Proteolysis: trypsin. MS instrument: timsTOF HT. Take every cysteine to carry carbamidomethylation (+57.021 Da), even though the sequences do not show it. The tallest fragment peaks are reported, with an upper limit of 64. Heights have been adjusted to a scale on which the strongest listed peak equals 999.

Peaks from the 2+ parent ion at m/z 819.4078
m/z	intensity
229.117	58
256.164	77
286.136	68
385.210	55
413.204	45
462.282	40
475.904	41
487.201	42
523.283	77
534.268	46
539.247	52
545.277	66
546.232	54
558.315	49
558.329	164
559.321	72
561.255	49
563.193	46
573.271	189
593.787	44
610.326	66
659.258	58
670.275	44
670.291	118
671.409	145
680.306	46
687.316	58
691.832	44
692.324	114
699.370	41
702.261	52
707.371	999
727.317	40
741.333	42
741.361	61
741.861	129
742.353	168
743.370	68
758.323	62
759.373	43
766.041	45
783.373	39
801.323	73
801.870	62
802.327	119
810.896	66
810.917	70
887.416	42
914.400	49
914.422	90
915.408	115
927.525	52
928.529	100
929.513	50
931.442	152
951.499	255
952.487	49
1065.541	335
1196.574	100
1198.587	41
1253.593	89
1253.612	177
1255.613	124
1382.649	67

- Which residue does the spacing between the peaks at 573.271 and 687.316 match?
  The gap is 114.045, which matches asparagine (N), residue mass 114.043.

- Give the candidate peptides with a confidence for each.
  GVVEGMNMLPSAAYAK (very high, 99%)

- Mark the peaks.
  internal VE 229.117, b3 256.164, b4 385.210, y5 523.283, a6 545.277, b6 573.271, y6 610.326, b7-NH3 670.291, b7 687.316, y13²⁺ 691.832, y7 707.371, y14²⁺ 741.361, b8-NH3 801.323, precursor-NH3²⁺ 810.896, b9-NH3 914.422, b9 931.442, y9 951.499, y10 1065.541, y11 1196.574, y12 1253.593, y13 1382.649

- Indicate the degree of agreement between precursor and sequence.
  By calculation the m/z is 819.4049, which means an error of +3.5 ppm.

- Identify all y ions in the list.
  y5, y6, y7, y9, y10, y11, y12, y13 and y14.